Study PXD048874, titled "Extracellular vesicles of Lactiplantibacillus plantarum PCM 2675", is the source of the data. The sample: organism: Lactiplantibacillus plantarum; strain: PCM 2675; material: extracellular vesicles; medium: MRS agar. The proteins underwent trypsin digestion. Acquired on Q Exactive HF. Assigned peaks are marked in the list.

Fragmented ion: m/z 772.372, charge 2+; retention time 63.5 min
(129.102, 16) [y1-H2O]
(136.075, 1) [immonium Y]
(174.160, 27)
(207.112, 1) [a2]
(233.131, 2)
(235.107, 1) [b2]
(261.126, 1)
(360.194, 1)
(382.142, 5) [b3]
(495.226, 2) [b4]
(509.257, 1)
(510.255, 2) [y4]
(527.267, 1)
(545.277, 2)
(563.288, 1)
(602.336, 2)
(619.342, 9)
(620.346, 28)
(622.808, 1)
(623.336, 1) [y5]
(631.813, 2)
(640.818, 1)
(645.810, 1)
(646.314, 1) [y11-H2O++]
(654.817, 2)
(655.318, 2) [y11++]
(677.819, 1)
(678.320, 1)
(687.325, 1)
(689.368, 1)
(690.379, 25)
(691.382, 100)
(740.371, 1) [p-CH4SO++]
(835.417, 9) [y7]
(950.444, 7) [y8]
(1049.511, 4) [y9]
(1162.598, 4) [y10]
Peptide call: AYM[Oxidation]LVDPDLSFEK
Match probability: 0.99
Theoretical neutral mass: 1542.7276 Da
Share of listed intensity explained: 21%
Cleavages seen: 7 of 12
Measured neutral mass: 1542.729 Da
Order not shown by the fragments: A1-Y2, P7-D8, S10-K13